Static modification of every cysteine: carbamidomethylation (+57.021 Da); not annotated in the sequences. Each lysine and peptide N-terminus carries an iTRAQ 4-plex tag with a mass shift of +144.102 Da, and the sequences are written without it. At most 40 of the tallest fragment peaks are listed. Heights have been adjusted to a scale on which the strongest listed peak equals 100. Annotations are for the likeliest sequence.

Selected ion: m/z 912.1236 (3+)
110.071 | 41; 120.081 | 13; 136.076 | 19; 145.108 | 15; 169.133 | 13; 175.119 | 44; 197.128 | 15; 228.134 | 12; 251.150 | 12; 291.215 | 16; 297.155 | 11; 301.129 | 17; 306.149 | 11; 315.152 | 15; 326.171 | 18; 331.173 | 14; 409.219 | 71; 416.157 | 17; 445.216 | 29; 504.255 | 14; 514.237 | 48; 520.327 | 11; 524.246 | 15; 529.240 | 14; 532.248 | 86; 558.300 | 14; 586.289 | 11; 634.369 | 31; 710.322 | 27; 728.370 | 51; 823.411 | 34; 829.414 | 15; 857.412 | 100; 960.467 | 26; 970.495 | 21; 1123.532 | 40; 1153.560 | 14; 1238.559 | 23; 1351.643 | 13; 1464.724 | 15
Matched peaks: 175.119 = y1; 409.219 = y3; 524.246 = y4; 710.322 = y5; 823.411 = y6; 960.467 = y7; 1123.532 = y8; 1238.559 = y9; 1351.643 = y10; 1464.724 = y11; 331.173 = b2; 445.216 = b3; 532.248 = b4; 728.370 = b6; 857.412 = b7; 970.495 = b8; 514.237 = b4-H2O; 1153.560 = b10-H2O; 504.255 = a4; 829.414 = a7; 169.133 = int PV-CO; 197.128 = int PV; 228.134 = int IN; 251.150 = int HL; 301.129 = int YH; 326.171 = int PVE; 416.157 = int DYH; 529.240 = int LDYH; 110.071 = immonium H; 136.076 = immonium Y; 145.108 = tag ion
Peptide call: GENSPVEINSVLLDYHLWDYAR
Probability correct: 99%
Precursor error: -1.1 ppm
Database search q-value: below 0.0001
Protein match: Queuosine 5'-phosphate N-glycosylase/hydrolase (QNG1, G3X8U3)
Position in protein: 298-319
Species: Mus musculus
Measured neutral mass: 2733.349 Da

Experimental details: The sample derives from Mus musculus. Sample details: material: sperm; itraq mix: Cmtm4 knockout and wild type. The peptides come from proteins digested with trypsin. Spectrometer: Q Exactive.